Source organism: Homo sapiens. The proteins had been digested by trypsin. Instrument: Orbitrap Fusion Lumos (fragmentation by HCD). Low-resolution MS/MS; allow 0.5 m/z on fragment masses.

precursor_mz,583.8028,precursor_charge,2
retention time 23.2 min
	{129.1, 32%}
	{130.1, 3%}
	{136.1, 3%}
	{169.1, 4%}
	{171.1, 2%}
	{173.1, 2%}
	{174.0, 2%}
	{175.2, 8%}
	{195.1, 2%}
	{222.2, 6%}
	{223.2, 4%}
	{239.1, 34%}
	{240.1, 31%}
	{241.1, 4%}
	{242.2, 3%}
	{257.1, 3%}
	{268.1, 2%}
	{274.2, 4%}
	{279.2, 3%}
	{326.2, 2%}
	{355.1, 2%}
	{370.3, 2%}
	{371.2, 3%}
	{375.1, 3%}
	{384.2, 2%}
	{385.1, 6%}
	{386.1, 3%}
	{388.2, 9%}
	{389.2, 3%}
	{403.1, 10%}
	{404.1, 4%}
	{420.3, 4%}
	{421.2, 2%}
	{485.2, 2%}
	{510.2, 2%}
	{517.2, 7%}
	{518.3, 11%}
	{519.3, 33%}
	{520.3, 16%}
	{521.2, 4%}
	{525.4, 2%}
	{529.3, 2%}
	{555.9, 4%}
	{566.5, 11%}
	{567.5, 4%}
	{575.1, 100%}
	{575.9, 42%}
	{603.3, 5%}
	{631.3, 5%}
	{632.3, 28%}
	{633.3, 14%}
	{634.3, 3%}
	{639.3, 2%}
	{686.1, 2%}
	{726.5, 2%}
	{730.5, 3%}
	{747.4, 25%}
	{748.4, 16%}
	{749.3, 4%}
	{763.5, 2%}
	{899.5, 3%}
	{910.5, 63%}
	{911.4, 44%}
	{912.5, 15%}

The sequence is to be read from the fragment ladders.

Neutral precursor mass: 1165.591 Da, from m/z 583.8028 at charge 2+.

y series, C-terminal residue first, counted from water plus a proton (19.018):
y1 175.2: +156.2 = R
y2 274.2: +99.0 = V
y3 388.2: +114.0 = N
y4 519.3: +131.1 = M
y5 632.3: +113.0 = L/I
y6 747.4: +115.1 = D
y7 910.5: +163.1 = Y
Mass difference, last y ion to MH+: 256.1 = a gap consistent with K/Q + K/Q

That gives {256.1}YDLMNVR; these steps do not settle the rest. Read L as L or I.

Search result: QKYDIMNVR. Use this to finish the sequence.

256.1: QK, 256.154 by calculation
Total: 1165.591 Da calculated, 1165.591 Da from the precursor.

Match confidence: 0.99
Fragment annotation:
575.1: precursor-H2O^2
910.5: y7
911.4: y7 isotope
239.1: b2-H2O
519.3: y4
632.3: y5
747.4: y6
633.3: y5 isotope
518.3: b4-NH3
403.1: b3-NH3
388.2: y3
175.2: y1
517.2: b4-H2O
631.3: b5-NH3
274.2: y2
420.3: b3
136.1: Y immonium
389.2: y3 isotope
371.2: y3-NH3
370.3: y3-H2O